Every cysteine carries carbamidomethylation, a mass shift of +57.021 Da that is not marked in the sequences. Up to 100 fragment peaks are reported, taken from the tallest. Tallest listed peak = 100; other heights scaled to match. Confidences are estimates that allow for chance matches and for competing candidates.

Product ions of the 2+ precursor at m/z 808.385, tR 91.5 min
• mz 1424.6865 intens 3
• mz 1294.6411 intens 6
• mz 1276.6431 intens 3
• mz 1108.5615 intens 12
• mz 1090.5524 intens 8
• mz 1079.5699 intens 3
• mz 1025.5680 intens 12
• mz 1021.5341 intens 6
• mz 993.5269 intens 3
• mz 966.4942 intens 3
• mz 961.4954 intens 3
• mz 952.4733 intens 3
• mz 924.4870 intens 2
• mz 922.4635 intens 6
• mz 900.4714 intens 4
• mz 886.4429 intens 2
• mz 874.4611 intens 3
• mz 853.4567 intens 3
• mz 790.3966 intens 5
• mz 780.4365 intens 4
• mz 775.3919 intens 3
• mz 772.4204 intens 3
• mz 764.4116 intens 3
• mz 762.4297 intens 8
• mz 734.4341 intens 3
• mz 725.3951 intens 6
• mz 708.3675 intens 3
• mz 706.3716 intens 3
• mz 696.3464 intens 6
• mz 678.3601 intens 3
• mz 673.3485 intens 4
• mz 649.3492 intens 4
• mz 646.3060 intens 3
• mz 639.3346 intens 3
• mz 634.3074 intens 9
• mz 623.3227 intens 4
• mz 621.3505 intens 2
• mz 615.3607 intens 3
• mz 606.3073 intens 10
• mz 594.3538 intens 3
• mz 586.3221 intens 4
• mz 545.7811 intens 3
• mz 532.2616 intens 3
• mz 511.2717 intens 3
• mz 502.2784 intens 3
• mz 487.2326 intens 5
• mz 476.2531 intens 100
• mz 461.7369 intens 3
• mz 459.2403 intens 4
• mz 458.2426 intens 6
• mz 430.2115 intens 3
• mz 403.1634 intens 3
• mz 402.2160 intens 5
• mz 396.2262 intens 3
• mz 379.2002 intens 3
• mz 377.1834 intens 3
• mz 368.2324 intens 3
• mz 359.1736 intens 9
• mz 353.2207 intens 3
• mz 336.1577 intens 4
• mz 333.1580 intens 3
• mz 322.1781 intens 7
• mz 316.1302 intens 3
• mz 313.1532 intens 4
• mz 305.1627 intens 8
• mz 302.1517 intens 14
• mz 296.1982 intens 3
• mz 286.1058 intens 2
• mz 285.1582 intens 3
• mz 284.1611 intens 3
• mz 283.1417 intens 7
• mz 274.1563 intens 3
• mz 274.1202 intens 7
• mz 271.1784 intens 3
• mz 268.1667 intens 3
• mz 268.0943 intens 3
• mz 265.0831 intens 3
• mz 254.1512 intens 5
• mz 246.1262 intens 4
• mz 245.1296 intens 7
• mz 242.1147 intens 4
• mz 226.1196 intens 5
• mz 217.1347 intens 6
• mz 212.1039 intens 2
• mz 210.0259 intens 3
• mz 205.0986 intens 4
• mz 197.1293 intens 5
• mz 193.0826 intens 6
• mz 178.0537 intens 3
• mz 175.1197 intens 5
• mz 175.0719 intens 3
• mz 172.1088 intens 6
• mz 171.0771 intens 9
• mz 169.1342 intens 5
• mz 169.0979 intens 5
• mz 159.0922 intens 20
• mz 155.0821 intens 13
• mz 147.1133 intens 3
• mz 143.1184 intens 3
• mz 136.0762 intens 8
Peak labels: 193.0826 = y2+, 245.1296 = b2+, 649.3492 = b6+, 762.4297 = b7+, 922.4635 = b8+, 461.7369 = b8++, 1021.5341 = b9+, 511.2717 = b9++, 1108.5615 = b10+, 1294.6411 = b11+, 175.0719 = y2-H2O+, 1090.5524 = b10-H2O+, 545.7811 = b10-H2O++, 1276.6431 = b11-H2O+, 217.1347 = a2+, 621.3505 = a6+, 734.4341 = a7+, 159.0922 = imm(W)
Best candidate: FPAPVHICVSWESS
Chance of being right: 99%
Mods: only the fixed ones; Molecular formula: C74H106N18O21S; Calculated mass: 1614.7501 Da; Matched intensity: 19%; Peptide ends: one end was not made by the enzyme

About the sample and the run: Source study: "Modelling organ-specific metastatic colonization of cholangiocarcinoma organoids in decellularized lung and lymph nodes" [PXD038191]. Material from Homo sapiens was analysed. The sample: material: decellularized lung tissue. Digestion of the proteins employed trypsin. These are HCD spectra acquired on Orbitrap Fusion Lumos.